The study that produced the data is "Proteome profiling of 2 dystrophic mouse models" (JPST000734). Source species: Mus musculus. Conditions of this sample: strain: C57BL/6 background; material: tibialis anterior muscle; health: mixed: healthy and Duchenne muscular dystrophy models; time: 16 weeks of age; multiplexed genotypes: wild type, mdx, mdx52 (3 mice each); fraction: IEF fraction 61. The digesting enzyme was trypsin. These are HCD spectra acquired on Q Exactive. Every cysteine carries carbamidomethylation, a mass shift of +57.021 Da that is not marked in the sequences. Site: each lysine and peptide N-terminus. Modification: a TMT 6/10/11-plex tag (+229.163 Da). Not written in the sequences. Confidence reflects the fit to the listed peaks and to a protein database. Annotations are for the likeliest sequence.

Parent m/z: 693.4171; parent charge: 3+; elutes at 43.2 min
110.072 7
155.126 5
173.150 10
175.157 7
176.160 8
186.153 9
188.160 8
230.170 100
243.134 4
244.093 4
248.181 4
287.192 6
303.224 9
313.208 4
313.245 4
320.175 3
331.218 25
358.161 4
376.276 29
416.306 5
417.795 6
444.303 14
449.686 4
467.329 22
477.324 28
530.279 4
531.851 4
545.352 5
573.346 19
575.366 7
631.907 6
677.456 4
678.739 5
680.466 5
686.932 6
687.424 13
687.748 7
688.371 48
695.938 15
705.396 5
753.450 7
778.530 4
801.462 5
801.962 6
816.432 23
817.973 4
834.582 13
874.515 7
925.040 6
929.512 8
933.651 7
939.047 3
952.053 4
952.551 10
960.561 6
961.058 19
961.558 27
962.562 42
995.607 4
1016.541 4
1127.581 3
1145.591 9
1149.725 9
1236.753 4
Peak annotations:
230.17,tag ion
243.13,int(LE)
244.09,int(DQ)
303.22,a1
331.22,b1
358.16,int(LED)
376.28,y1
416.31,a2
417.80,y3++
444.30,b2
467.33,y4++
477.32,y2
531.85,y5++
545.35,a3
573.35,b3
575.37,y6++
631.91,y7++
686.93,y8-H2O++
687.42,int(EVKT)
688.37,b4
695.94,y8++
753.45,y9++
801.46,b10++
801.96,b10++ 13C
816.43,b5
817.97,y10++
834.58,y3
874.52,y11++
929.51,b6
933.65,y4
1016.54,b7
1127.58,b8-H2O
1145.59,b8
1149.73,y6
Call: TLEDQLSEVKTK
Est. probability: 99%
Modified residues: only the fixed ones; Precursor mass error: +2.7 ppm; Intensity explained: 67%; From protein: Myosin-4 (Myh4, Q5SX39); Location: 1255-1266; Protein's organism: Mus musculus; Measured neutral mass: 2077.229 Da; Residues whose order the peaks leave open: none